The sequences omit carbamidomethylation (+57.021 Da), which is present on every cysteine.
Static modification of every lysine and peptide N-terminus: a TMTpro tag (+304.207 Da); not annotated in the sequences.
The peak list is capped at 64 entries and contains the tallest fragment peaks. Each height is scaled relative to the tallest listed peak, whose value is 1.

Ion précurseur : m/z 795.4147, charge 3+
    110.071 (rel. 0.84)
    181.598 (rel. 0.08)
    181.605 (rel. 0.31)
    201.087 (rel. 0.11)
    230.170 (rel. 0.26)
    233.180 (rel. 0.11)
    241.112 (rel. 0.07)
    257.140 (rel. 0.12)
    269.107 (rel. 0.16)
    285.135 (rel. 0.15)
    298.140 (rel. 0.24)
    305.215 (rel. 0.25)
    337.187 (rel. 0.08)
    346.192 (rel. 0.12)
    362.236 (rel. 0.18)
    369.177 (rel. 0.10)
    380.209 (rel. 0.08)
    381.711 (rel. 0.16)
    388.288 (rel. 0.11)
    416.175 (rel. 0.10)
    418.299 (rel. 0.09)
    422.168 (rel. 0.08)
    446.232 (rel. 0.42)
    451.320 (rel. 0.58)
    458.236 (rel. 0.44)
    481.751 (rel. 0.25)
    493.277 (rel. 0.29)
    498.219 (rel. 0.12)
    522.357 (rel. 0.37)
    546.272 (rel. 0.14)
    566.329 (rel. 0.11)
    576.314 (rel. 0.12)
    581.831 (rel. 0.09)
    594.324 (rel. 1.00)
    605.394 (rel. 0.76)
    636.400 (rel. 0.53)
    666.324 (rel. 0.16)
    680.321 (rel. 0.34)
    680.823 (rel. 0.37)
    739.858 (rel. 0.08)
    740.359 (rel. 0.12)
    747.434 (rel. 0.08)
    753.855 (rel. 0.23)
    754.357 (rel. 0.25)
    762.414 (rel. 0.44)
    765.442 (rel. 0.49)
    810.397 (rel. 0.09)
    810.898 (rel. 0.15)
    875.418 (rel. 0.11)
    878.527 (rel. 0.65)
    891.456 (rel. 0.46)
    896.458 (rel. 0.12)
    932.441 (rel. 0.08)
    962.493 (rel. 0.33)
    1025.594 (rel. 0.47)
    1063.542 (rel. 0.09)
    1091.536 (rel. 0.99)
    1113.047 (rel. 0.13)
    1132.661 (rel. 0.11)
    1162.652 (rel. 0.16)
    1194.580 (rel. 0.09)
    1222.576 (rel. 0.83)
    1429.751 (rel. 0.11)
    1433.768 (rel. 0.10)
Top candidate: GMTPAEAEMHFLENAK
ID confidence: 0.99
Modified residues: only the fixed ones; Elemental formula: C92[13C]14H168N22[15N]4O31S2; Mass error: +2.6 ppm; Share of listed intensity explained: 72%; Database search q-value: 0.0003; Observed mass: 2383.222 Da; Order not shown by the fragments: P4-A5
Marked peaks: 110.071 = immonium H | 201.087 = internal AE | 241.112 = internal MH-CO | 257.140 = internal HF-CO | 269.107 = internal MH | 285.135 = internal HF | 298.140 = internal PAE | 305.215 = tag ion | 362.236 = b1 | 369.177 = internal PAEA | 416.175 = internal MHF | 451.320 = y1 | 493.277 = b2 | 498.219 = internal PAEAE | 522.357 = y2 | 566.329 = a3 | 576.314 = b3-H2O | 581.831 = y7²⁺ | 594.324 = b3 | 636.400 = y3 | 680.321 = b10²⁺ | 680.823 = b10²⁺ iso1 | 747.434 = y4-H2O | 753.855 = b11²⁺ | 754.357 = b11²⁺ iso1 | 762.414 = b5 | 765.442 = y4 | 810.397 = b12²⁺ | 810.898 = b12²⁺ iso1 | 878.527 = y5 | 891.456 = b6 | 962.493 = b7 | 1025.594 = y6 | 1063.542 = a8 | 1091.536 = b8 | 1162.652 = y7 | 1194.580 = a9 | 1222.576 = b9

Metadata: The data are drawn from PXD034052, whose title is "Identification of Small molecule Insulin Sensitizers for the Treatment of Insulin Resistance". Species of origin: Mus musculus. Conditions of this sample: multiplex: pooled TMTpro-16plex channels of mixed experimental conditions. Protein cleavage by trypsin. Precursors were fragmented using HCD; instrument: Orbitrap Eclipse.